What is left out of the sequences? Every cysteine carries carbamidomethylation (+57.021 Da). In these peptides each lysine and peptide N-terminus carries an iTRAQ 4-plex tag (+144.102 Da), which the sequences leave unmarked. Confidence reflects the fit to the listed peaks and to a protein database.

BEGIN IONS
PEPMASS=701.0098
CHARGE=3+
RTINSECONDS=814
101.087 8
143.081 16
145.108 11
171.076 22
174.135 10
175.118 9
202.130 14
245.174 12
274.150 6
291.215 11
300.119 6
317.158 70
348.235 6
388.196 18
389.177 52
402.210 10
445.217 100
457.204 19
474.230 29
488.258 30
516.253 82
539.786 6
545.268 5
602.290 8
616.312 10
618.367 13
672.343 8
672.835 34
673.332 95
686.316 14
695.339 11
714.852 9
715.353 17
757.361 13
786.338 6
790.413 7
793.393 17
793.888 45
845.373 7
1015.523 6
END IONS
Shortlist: {"GDAGAP(ox)GAP(ox)GGKGDAGAP(ox)GER": "75%"}
Marked peaks:
445.22	b4
673.33	y7
516.25	b5
317.16	b2
672.84	y13(2+)
488.26	a5
474.23	y4
171.08	int. P(ox)G
457.20	y4-NH3
388.20	b3
793.39	y16(2+)
143.08	int. P(ox)G-CO
202.13	b1
686.32	b7
757.36	b8
145.11	cleaved tag
695.34	precursor-NH3(3+)
616.31	y12(2+)
174.14	a1
175.12	y1
714.85	b14(2+)
672.34	int. P(ox)GGKGD
602.29	y6
845.37	y9
300.12	int. P(ox)GE
545.27	y5

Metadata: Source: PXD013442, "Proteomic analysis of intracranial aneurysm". Sample organism: Homo sapiens. The study examines the proteomic basis of intracranial aneurysm formation, rupture and subsequent cerebral vasospasm. Pooled brain vessel tissue and serum from three patient subgroups with intracranial aneurysm and a control group without cerebrovascular disorder were compared by iTRAQ labelling, with each run holding all four groups. Sample conditions: material: brain vessel tissue; groups in itraq mix: control and three intracranial aneurysm subgroups (pooled). Protease for the digest: trypsin. Tandem mass spectra were obtained on LTQ Orbitrap by means of HCD fragmentation.